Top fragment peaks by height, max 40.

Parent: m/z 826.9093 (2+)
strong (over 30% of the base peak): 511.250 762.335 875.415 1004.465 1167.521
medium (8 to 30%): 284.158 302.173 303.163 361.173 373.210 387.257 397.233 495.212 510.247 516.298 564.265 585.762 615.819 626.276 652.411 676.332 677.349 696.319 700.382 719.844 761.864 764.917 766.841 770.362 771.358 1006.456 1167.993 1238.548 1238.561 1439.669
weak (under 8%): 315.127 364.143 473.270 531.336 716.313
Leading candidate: ITSLAYEIHDGMFR 0.99
Chemical formula: C74H113N19O22S; Matched intensity: 58%; From protein: Membrane-bound glycerophospholipid O-acyltransferase 2 (Mboat2, Q8R3I2); Position in protein: 141-154; Neutral mass: 1651.804 Da; Stretches of unproven order: H9-D10, G11-R14
What each peak is:
  284.158 b3-H2O
  302.173 b3
  373.210 TSLA internal
  510.247 y4
  676.332 y11^2
  719.844 y12^2
  761.864 y13-NH3^2
  762.335 y6
  770.362 y13^2
  875.415 y7
  1004.465 y8
  1167.521 y9
  1238.561 y10

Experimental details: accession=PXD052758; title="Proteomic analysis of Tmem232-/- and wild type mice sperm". The sample analysed here came from Mus musculus. The sample: material: sperm from caudal epididymis; time: 8 weeks old; multiplexed genotypes: Tmem232 knockout and wild type. Protease used: trypsin. The data come from timsTOF Pro. Multiply charged fragments may be listed at their singly charged m/z, since the data were charge-deconvoluted.